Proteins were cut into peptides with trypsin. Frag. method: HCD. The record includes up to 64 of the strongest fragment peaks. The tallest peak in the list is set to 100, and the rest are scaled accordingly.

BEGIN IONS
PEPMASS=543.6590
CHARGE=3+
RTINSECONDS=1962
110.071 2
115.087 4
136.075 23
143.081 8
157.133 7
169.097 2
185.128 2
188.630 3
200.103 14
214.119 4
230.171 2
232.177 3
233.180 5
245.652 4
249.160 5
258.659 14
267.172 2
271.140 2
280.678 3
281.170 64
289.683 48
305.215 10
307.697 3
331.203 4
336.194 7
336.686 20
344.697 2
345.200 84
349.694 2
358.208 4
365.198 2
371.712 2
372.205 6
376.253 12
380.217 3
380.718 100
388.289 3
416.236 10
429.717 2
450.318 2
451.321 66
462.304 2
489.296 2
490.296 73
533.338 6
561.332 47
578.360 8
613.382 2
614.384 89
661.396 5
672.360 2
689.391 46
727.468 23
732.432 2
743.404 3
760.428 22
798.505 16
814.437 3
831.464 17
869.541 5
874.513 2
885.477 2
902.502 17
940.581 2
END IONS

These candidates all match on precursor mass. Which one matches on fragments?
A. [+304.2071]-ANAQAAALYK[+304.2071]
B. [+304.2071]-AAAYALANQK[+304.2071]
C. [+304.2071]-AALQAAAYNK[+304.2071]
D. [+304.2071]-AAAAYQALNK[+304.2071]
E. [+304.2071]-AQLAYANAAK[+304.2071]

A. b and y ions matched to peaks: 14 for A, 2 for B, 2 for C, 2 for D and 2 for E.

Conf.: confident
Interpreted peaks: 451.32 -> y1 | 614.38 -> y2 | 307.70 -> y2(2+) | 727.47 -> y3 | 798.51 -> y4 | 869.54 -> y5 | 940.58 -> y6 | 376.25 -> b1 | 490.30 -> b2 | 561.33 -> b3 | 689.39 -> b4 | 760.43 -> b5 | 831.46 -> b6 | 902.50 -> b7 | 672.36 -> b4-NH3 | 743.40 -> b5-NH3 | 814.44 -> b6-NH3 | 885.48 -> b7-NH3 | 462.30 -> a2 | 533.34 -> a3 | 661.40 -> a4 | 732.43 -> a5 | 874.51 -> a7 | 115.09 -> internal-AA-CO | 143.08 -> internal-AA | 157.13 -> internal-AL-CO | 185.13 -> internal-AL | 200.10 -> internal-AQ | 214.12 -> internal-AAA | 271.14 -> internal-AQA | 136.08 -> immonium Y | 305.22 -> intact tag